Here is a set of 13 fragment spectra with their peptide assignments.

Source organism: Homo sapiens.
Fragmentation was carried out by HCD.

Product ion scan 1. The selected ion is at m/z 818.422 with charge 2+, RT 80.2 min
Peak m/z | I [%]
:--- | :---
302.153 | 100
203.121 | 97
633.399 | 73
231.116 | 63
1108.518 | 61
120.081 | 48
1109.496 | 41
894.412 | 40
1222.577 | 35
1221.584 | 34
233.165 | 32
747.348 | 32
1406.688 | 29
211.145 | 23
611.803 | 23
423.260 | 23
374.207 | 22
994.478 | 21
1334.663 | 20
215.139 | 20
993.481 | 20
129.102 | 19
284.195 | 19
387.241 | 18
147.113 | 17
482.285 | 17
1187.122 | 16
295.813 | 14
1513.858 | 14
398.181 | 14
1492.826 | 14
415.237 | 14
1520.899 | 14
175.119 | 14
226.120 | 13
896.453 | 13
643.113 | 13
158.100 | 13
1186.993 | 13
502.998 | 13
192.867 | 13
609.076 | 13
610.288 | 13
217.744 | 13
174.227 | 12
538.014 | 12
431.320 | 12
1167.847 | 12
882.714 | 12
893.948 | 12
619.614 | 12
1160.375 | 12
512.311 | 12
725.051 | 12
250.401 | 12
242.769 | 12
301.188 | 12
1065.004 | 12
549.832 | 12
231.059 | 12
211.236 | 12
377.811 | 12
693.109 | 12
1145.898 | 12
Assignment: MVALIDVFHQYSGR
Match probability: 99%
Mods: none | Bonds covered: 9 of 13 | Species: Homo sapiens | Order not fixed by the main ion series: M1-V2, Q10-G13
Matched peaks:
F immonium	120.081
y1	175.119
a2	203.121
b2	231.116
VAL internal	284.195
b3	302.153
a4	387.241
b4	415.237
y5	610.288
y6	747.348
y7	894.412
y8	993.481
y8 iso1	994.478
y9	1108.518
y10	1221.584
y11	1334.663

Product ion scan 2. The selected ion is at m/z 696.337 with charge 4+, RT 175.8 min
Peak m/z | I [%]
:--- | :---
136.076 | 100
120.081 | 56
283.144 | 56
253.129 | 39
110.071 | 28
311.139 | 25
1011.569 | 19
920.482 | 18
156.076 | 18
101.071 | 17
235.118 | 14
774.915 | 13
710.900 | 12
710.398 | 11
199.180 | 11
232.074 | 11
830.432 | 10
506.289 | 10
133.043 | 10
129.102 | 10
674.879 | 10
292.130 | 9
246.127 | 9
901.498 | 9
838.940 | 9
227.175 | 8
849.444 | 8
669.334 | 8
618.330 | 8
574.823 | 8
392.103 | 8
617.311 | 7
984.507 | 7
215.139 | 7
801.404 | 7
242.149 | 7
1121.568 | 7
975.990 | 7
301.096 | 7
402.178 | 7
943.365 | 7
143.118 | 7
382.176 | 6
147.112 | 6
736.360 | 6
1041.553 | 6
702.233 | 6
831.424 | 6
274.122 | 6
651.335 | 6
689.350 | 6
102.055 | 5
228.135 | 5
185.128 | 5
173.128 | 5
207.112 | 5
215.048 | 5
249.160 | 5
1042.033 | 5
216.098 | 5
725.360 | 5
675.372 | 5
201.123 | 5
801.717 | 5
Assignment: FYAC[Carbamidomethyl]C[Carbamidomethyl]LQYQEALSHPLALHLNPH
Match probability: 99%
Mods: carbamidomethylation on C4 and carbamidomethylation on C5 | Bonds covered: 15 of 22 | Species: Homo sapiens | Order not fixed by the main ion series: F1-Y2, P15-L18, H19-N21
Matched peaks:
Q immonium	101.071
E immonium	102.055
H immonium	110.071
F immonium	120.081
C(cam) immonium	133.043
Y immonium	136.076
y1	156.076
LS-CO internal	173.128
AL internal	185.128
LS internal	201.123
LN internal	228.135
AC[Carbamidomethyl] internal	232.074
y2-H2O	235.118
LQ internal	242.149
C[Carbamidomethyl]L-CO internal	246.127
y2	253.129
C[Carbamidomethyl]L internal	274.122
a2	283.144
QY internal	292.130
b2	311.139
b3	382.176
AC[Carbamidomethyl]C[Carbamidomethyl] internal	392.103
C[Carbamidomethyl]LQ internal	402.178
y9²⁺	506.289
y10²⁺	574.823
y5	617.311
y11²⁺	618.330
y12²⁺	674.879
b5	702.233
y13²⁺	710.398
y13²⁺ iso1	710.900
y14²⁺	774.915
y15-NH3²⁺	830.432
y15²⁺	838.940
y16²⁺	920.482
b7	943.365
y17-NH3²⁺	975.990
y17²⁺	984.507
y9	1011.569

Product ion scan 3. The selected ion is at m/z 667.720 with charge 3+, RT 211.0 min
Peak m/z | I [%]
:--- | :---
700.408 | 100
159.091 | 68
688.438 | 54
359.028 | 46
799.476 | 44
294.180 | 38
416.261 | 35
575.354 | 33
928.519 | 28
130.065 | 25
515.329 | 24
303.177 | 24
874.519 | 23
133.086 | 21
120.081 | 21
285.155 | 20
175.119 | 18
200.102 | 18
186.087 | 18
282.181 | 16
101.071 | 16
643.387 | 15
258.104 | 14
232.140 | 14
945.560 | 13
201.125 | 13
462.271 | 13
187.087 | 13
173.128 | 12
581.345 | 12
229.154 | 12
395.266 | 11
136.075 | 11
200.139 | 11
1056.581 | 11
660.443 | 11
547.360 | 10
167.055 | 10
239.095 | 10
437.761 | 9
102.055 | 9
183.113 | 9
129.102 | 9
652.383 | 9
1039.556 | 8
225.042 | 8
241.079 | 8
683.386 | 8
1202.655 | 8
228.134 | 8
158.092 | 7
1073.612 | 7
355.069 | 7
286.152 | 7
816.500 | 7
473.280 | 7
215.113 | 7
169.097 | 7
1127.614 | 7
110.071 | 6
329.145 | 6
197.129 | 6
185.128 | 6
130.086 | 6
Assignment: PPVPALLWAQEVGQVLAGR
Match probability: 99%
Mods: none | Bonds covered: 15 of 18 | Species: Homo sapiens | Order not fixed by the main ion series: P1-V3, P4-A5
Matched peaks:
Q immonium	101.071
E immonium	102.055
y1-NH3	158.092
W immonium	159.091
PA internal	169.097
y1	175.119
AL internal	185.128
GQ internal	186.087
PV internal	197.129
AQ internal	200.102
QV-CO internal	200.139
y2-NH3	215.113
QV internal	228.134
y2	232.140
PAL internal	282.181
VGQ internal	285.155
y3-NH3	286.152
b3	294.180
y3	303.177
AQE internal	329.145
PALL internal	395.266
y4	416.261
b5	462.271
y5	515.329
a6	547.360
b6	575.354
PALLW internal	581.345
y6	643.387
PALLWA internal	652.383
a7	660.443
y7-NH3	683.386
b7	688.438
y7	700.408
y8	799.476
b8	874.519
y9	928.519
b9	945.560
y10-NH3	1039.556
y10	1056.581
b10	1073.612
y11	1127.614
b11	1202.655

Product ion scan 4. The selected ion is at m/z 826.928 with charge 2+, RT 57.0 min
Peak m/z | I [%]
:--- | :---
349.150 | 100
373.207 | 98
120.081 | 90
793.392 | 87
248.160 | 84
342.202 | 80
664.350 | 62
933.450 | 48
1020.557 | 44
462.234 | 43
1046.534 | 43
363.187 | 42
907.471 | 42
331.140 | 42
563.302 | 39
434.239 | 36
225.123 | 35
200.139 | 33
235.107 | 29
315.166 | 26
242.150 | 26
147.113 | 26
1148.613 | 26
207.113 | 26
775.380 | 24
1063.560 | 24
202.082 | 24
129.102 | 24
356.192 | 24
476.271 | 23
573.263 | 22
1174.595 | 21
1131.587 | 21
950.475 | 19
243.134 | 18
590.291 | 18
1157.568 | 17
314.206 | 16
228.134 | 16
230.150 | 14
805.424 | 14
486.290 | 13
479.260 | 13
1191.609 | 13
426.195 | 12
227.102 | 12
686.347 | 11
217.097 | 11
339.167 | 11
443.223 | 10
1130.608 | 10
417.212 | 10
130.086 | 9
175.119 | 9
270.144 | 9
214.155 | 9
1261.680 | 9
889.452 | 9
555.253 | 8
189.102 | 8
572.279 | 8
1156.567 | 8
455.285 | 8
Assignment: FSNLQIR[Deamidated]ETSLDTK
Match probability: 99%
Mods: citrullination on R7 | Bonds covered: 12 of 13 | Species: Homo sapiens | Order not fixed by the main ion series: F1-S2
Matched peaks:
F immonium	120.081
y1-H2O	129.102
y1-NH3	130.086
y1	147.113
NL-CO internal	200.139
SN internal	202.082
a2	207.113
LQ-CO internal	214.155
b2-H2O	217.097
NL internal	228.134
y2-H2O	230.150
b2	235.107
LQ internal	242.150
y2	248.160
SNL internal	315.166
b3-H2O	331.140
b3	349.150
NLQ internal	356.192
y3	363.187
a4	434.239
SNLQ internal	443.223
b4	462.234
y4	476.271
y5	563.302
b5-H2O	572.279
b5-NH3	573.263
b5	590.291
y6	664.350
b6-NH3	686.347
y7-H2O	775.380
y7	793.392
y8-NH3	933.450
y8	950.475
y9-NH3	1046.534
y9	1063.560
y10-NH3	1174.595
y10	1191.609

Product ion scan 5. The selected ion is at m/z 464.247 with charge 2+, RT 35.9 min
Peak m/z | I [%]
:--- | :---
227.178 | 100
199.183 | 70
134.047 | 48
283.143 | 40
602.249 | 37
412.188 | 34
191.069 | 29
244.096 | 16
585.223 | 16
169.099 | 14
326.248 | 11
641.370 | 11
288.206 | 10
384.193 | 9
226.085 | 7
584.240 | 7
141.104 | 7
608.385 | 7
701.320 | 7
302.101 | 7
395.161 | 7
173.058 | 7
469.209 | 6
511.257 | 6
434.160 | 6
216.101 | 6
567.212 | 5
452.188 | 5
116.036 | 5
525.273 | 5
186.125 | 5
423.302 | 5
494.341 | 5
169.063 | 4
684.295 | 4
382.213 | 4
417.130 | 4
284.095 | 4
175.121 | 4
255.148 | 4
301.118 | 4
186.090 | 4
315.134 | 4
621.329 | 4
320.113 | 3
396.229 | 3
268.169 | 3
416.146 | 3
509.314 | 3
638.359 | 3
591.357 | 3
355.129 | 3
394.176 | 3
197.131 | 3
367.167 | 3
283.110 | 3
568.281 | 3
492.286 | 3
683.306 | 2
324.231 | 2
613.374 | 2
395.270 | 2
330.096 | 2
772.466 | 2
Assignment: LLVPANEGD
Match probability: 99%
Mods: none | Bonds covered: 7 of 8 | Species: Homo sapiens | Order not fixed by the main ion series: none
Matched peaks:
y1-H2O	116.036
y1	134.047
PA-CO internal	141.104
PA internal	169.099
y2-H2O	173.058
AN internal	186.090
y2	191.069
VP internal	197.131
a2	199.183
NE-CO internal	216.101
NE-H2O internal	226.085
b2	227.178
NE internal	244.096
VPA internal	268.169
NEG-H2O internal	283.110
PAN internal	283.143
NEG internal	301.118
y3-H2O	302.101
ANE internal	315.134
y3	320.113
b3	326.248
VPAN internal	382.213
PANE internal	412.188
y4-H2O	416.146
y4-NH3	417.130
b4	423.302
y4	434.160
PANEG internal	469.209
b5	494.341
y6-H2O	584.240
y6-NH3	585.223
b6-NH3	591.357
y6	602.249
b6	608.385
y7-H2O	683.306
y7-NH3	684.295
y7	701.320

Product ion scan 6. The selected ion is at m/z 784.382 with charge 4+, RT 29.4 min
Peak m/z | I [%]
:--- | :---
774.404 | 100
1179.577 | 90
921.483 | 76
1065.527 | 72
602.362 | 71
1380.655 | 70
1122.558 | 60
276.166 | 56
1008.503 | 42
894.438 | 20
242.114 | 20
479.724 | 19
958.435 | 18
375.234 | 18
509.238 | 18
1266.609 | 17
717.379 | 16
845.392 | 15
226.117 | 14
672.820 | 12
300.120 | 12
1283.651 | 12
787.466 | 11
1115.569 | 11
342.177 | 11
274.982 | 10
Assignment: [Acetyl]-SGSSASSVTVTRSYRSVGGSGGGSFGDNLVTR
Match probability: 90%
Mods: acetylation on the N-terminus | Bonds covered: 13 of 31 | Species: Homo sapiens | Order not fixed by the main ion series: S1-V10, T11-V17, N28-L29, T31-R32
Matched peaks:
y2	276.166
y3	375.234
y5	602.362
y6	717.379
y7	774.404
y8	921.483
y9	1008.503
y10	1065.527
y22²⁺	1115.569
y11	1122.558
y12	1179.577
y13	1266.609
y15	1380.655

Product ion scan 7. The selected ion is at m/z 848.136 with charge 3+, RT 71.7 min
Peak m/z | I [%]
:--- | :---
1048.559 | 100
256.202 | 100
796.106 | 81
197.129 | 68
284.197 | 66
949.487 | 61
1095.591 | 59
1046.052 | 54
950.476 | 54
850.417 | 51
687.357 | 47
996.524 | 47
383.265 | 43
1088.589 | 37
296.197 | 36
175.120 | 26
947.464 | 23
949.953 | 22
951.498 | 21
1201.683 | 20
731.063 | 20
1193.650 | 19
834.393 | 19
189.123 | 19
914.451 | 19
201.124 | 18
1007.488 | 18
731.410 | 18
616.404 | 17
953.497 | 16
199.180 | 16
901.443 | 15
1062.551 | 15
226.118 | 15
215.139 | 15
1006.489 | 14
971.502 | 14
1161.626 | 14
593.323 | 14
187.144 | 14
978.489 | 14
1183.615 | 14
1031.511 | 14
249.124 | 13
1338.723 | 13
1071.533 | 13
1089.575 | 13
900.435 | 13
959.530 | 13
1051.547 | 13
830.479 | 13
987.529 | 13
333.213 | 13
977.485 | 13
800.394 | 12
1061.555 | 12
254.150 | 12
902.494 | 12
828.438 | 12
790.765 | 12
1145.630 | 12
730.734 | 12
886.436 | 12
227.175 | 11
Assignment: GVPVVVSTHTVQHLEEVDLGISVK
Match probability: 99%
Mods: none | Bonds covered: 12 of 23 | Species: Homo sapiens | Order not fixed by the main ion series: G1-V2, S7-T8, H9-Q12, E16-D18, L19-I21, S22-K24
Matched peaks:
y4-NH3²⁺	215.139
b3	254.150
LGI internal	284.197
VPV internal	296.197
y3	333.213
y6	616.404
y22³⁺	796.106
y16²⁺	902.494
y9	959.530
y18-H2O²⁺	987.529
y18²⁺	996.524
y19²⁺	1046.052
y10	1088.589
y20²⁺	1095.591
y22²⁺	1193.650
y11	1201.683
y12	1338.723

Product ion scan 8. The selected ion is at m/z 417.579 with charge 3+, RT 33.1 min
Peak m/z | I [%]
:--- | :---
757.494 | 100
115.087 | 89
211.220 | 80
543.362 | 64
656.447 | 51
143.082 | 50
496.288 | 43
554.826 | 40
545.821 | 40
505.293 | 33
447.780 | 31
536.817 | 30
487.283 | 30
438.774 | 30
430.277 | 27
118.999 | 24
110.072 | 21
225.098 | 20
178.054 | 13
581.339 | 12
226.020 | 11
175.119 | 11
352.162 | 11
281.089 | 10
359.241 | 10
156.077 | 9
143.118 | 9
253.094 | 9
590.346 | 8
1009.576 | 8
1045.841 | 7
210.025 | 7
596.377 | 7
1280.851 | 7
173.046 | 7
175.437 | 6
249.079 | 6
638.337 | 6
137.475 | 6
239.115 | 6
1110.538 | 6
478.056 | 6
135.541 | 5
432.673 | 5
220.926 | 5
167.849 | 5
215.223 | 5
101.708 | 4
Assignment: AAVN[Deamidated]HTILALAR
Match probability: 99%
Mods: deamidation on N4 | Bonds covered: 10 of 11 | Species: Homo sapiens | Order not fixed by the main ion series: L10-A11
Matched peaks:
H immonium	110.072
a2	115.087
b2	143.082
y1	175.119
N[Deamidated]H-CO internal	225.098
HT internal	239.115
N[Deamidated]H internal	253.094
VN[Deamidated]H internal	352.162
y3	359.241
y4	430.277
y8-H2O²⁺	438.774
y8²⁺	447.780
y9-H2O²⁺	496.288
y9²⁺	505.293
y5	543.362
y10-H2O²⁺	545.821
y10²⁺	554.826
y11-H2O²⁺	581.339
y11²⁺	590.346
y6	656.447
y7	757.494
y9	1009.576

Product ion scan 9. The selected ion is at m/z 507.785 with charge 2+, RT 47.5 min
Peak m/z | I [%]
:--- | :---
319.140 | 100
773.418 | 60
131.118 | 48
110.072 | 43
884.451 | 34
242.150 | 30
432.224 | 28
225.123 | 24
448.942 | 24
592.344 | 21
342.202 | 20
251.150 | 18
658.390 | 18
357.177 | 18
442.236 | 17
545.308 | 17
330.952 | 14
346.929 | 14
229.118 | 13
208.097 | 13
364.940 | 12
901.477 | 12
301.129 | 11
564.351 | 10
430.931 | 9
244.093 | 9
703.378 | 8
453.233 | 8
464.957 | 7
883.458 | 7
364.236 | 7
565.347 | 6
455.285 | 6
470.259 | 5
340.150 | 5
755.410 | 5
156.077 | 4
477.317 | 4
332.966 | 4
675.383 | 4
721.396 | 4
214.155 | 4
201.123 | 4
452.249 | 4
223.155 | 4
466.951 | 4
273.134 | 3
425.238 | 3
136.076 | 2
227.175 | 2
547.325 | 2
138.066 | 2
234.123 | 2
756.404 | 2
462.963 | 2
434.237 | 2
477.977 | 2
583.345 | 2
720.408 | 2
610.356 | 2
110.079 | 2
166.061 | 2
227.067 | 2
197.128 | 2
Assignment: LQDLLLHY
Match probability: 99%
Mods: none | Bonds covered: 6 of 7 | Species: Homo sapiens | Order not fixed by the main ion series: H7-Y8
Matched peaks:
H immonium	110.072
Y immonium	136.076
DL-CO internal	201.123
a2	214.155
LH-CO internal	223.155
b2-NH3	225.123
LL internal	227.175
DL internal	229.118
b2	242.150
QD internal	244.093
LH internal	251.150
y2-H2O	301.129
y2	319.140
b3-NH3	340.150
DLL internal	342.202
b3	357.177
LLH internal	364.236
y3	432.224
y7-H2O²⁺	442.236
b4-H2O	452.249
b4-NH3	453.233
DLLL internal	455.285
b4	470.259
LLLH internal	477.317
y4	545.308
b5	583.345
y5	658.390
y6-H2O	755.410
y6	773.418
y7-NH3	884.451
y7	901.477

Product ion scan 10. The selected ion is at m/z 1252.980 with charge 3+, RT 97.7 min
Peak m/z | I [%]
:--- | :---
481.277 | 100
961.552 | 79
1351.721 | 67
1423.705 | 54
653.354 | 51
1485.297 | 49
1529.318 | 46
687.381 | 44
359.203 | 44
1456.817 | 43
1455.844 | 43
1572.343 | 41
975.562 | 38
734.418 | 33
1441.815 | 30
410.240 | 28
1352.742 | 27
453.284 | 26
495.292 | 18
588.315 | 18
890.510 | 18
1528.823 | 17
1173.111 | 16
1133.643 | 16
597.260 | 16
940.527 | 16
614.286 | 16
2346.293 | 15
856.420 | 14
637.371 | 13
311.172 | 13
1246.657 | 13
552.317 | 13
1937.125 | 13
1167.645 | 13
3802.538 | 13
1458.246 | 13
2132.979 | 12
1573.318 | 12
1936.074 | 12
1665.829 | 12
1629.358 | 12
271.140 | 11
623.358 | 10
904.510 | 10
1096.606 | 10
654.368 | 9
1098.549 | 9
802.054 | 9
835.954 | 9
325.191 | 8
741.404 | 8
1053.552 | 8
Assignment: NANSNLSSGPLPIFPLEQLVNKPVEELPEGVDPSR
Match probability: 90%
Mods: none | Bonds covered: 12 of 34 | Species: Homo sapiens | Order not fixed by the main ion series: N1-L6, P10-L11, P12-I13, P15-V20, N21-K22, P23-E25, E26-L27, P28-D32, P33-R35
Matched peaks:
y3	359.203
b6-NH3	597.260
b6	614.286
y8	856.420
y10	1098.549
b22²⁺	1167.645
y21²⁺	1173.111
y22²⁺	1246.657
y24²⁺	1351.721
y13	1423.705
y26²⁺	1456.817
y27²⁺	1485.297
y28²⁺	1528.823
y28²⁺ iso1	1529.318
y29²⁺	1572.343
y15	1665.829

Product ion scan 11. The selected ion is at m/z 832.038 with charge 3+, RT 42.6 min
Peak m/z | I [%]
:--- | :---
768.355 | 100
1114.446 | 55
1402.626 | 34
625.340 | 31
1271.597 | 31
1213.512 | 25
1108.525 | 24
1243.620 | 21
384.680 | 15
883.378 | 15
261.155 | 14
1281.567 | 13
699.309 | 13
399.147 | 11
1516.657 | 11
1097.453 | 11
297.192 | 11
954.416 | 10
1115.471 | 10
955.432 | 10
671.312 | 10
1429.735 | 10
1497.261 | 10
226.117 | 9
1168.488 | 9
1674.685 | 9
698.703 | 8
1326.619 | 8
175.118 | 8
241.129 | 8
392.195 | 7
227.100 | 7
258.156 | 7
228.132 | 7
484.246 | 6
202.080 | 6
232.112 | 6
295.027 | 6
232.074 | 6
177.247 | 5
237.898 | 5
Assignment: GPGLDC[Carbamidomethyl]VPEGDALVC[Carbamidomethyl]ADPC[Carbamidomethyl]QAHR
Match probability: 90%
Mods: carbamidomethylation on C6, carbamidomethylation on C15 and carbamidomethylation on C19 | Bonds covered: 9 of 22 | Species: Homo sapiens | Order not fixed by the main ion series: G1-V7, P8-D11, P18-H22
Matched peaks:
y1	175.118
PE internal	227.100
C[Carbamidomethyl]A internal	232.074
y6²⁺	384.680
PEGD internal	399.147
a7	671.312
b7	699.309
y6	768.355
y7	883.378
y8	954.416
b11	1097.453
y9	1114.446
b12	1168.488
y10	1213.512
b13	1281.567

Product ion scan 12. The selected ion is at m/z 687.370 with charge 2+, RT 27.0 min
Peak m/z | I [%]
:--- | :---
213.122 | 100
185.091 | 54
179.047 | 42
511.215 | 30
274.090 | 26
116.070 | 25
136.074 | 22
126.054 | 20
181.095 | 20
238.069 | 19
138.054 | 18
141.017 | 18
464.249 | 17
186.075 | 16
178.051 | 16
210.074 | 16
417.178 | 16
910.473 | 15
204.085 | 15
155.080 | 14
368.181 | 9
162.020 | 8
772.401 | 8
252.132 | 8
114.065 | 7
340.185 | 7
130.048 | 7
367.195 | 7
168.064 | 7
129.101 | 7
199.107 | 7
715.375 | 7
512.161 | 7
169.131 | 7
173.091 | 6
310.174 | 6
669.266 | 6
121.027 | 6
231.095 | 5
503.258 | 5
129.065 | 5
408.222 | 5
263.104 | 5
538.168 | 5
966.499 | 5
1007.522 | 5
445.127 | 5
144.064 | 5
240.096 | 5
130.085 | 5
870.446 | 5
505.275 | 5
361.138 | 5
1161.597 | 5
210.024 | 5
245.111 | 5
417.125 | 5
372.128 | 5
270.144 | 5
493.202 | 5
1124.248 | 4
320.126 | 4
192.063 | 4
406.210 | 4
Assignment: VGPPGPPGPPGPPGPP
Match probability: 90%
Mods: none | Bonds covered: 9 of 15 | Order not fixed by the main ion series: V1-G5, P9-G11
Matched peaks:
y1	116.070
a2	129.101
y2	213.122
y3-H2O	252.132
y3	270.144
y4	367.195
PGPPG internal	406.210
b5	408.222
y5	464.249
PPGPPG internal	503.258
b6	505.275
y8	715.375
y9	772.401
b11	910.473
y11	966.499
b12	1007.522
b14	1161.597

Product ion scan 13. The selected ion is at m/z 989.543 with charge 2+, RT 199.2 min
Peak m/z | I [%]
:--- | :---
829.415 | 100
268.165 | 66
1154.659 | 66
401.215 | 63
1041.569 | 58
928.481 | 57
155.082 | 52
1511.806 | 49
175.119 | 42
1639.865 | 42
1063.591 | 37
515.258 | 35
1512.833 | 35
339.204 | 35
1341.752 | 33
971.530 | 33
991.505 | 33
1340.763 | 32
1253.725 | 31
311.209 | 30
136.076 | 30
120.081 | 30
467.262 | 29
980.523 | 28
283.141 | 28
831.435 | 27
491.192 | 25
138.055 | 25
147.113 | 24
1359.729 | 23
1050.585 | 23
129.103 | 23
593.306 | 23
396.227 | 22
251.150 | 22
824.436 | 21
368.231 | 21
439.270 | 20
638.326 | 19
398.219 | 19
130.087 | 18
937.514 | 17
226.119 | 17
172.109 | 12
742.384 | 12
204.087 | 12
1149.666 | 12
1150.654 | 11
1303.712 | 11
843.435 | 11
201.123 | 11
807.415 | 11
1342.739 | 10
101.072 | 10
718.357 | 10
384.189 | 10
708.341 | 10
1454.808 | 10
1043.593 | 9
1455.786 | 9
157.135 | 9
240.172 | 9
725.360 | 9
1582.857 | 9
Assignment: PGLAGAGNSVLLVSNLNPER
Match probability: 99%
Mods: none | Bonds covered: 16 of 19 | Species: Homo sapiens | Order not fixed by the main ion series: P1-G2, N15-L16, P18-E19
Matched peaks:
b2	155.082
y1	175.119
a3	240.172
b3	268.165
a4	311.209
b4	339.204
a5	368.231
y3-NH3	384.189
b5	396.227
y3	401.215
a6	439.270
b6	467.262
y4	515.258
b8	638.326
b9-NH3	708.341
b9	725.360
y6	742.384
b10	824.436
y7	829.415
y8	928.481
b11	937.514
prec-H2O²⁺	980.523
y9	1041.569
b12	1050.585
b13	1149.666
y10	1154.659
y11	1253.725
y12	1340.763
y13	1454.808
y14	1511.806
y15	1582.857
y16	1639.865